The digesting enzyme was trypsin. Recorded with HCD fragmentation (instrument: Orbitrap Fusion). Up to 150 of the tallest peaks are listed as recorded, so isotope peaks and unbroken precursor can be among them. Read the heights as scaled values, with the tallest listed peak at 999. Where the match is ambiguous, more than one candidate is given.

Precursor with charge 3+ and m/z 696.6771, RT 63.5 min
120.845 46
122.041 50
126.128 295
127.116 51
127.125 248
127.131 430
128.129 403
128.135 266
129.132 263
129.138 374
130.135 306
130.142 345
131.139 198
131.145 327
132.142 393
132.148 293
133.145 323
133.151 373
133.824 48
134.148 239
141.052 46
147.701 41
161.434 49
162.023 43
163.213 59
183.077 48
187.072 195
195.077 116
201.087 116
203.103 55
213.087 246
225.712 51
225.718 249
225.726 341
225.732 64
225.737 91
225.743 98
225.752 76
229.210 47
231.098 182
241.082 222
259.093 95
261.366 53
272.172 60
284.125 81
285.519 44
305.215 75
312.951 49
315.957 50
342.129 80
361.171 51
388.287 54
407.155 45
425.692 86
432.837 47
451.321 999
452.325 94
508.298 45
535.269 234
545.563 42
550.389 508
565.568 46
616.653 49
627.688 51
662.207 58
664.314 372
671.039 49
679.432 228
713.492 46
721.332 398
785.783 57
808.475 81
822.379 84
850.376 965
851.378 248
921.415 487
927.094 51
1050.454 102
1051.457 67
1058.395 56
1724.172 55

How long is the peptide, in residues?
A total of 13 residues.

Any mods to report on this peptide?
Yes, record a TMTpro tag on the N-terminus and a TMTpro tag on K13.

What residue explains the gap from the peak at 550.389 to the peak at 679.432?
The separation is 129.043, consistent with glutamate (E) at residue mass 129.043.

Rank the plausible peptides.
(+304.21)-DDEGEAETEEEVK(+304.21)
Chance of being right: 99%

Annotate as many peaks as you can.
126.128  reporter ion
127.125  reporter ion
127.131  reporter ion
128.129  reporter ion
128.135  reporter ion
129.132  reporter ion
129.138  reporter ion
130.135  reporter ion
130.142  reporter ion
131.139  reporter ion
131.145  reporter ion
132.142  reporter ion
132.148  reporter ion
133.145  reporter ion
133.151  reporter ion
134.148  reporter ion
183.077  int. EA-H2O
187.072  int. EG
201.087  int. EA
203.103  int. ET-CO
213.087  int. ET-H2O
231.098  int. ET
241.082  int. EE-H2O
259.093  int. EE
305.215  whole tag
451.321  y1+
452.325  y1+ iso1
535.269  b2+
550.389  y2+
664.314  b3+
679.432  y3+
721.332  b4+
808.475  y4+
822.379  a5+
850.376  b5+
851.378  b5+ iso1
921.415  b6+
1050.454  b7+
1051.457  b7+ iso1

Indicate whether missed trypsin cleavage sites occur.
None.